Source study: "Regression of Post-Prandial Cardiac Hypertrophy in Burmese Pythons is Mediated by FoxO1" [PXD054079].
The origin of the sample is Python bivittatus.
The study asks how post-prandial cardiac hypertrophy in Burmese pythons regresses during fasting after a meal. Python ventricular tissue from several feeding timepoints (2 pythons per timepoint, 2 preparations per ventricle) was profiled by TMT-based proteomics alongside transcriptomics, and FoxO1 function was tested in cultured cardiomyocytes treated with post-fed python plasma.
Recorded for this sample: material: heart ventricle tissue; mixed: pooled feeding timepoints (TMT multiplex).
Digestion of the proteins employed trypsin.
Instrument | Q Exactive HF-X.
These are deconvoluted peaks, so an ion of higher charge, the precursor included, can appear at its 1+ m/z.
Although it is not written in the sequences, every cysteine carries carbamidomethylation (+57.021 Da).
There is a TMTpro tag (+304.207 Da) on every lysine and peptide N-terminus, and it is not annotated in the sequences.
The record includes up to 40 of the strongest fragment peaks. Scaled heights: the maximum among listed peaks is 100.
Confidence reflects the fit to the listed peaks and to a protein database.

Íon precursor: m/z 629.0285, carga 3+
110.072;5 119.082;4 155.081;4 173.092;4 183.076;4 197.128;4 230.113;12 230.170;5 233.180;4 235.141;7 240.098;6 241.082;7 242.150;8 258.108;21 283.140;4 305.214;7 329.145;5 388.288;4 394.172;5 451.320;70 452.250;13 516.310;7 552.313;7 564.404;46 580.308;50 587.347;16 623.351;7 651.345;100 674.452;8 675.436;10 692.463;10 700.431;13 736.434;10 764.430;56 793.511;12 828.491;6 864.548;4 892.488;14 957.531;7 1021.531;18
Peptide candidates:
#1 M(ox)QAIQEATQLK | 99%
Formula: C69[13C]14H143N17[15N]4O25S | Monoisotopic mass: 1884.0636 Da | Error: +0.0 ppm | Measured neutral mass: 1884.064 Da | Order taken from the database: none
Fragment ions: {"451.32": "y(1)", "564.40": "y(2)", "692.46": "y(3)", "793.51": "y(4)", "864.55": "y(5)", "452.25": "b(1)", "580.31": "b(2)", "651.35": "b(3)", "764.43": "b(4)", "892.49": "b(5)", "1021.53": "b(6)", "674.45": "y(3)-H2O", "675.44": "y(3)-NH3", "516.31": "b(2)-CH4SO", "587.35": "b(3)-CH4SO", "700.43": "b(4)-CH4SO", "828.49": "b(5)-CH4SO", "957.53": "b(6)-CH4SO", "552.31": "a(2)", "736.43": "a(4)", "623.35": "p-NH3^3", "155.08": "AT-H2O internal", "173.09": "AT internal", "230.11": "TQ internal", "240.10": "QE-H2O internal", "242.15": "IQ internal", "258.11": "QE internal", "329.15": "QEA internal", "305.21": "tag ion"}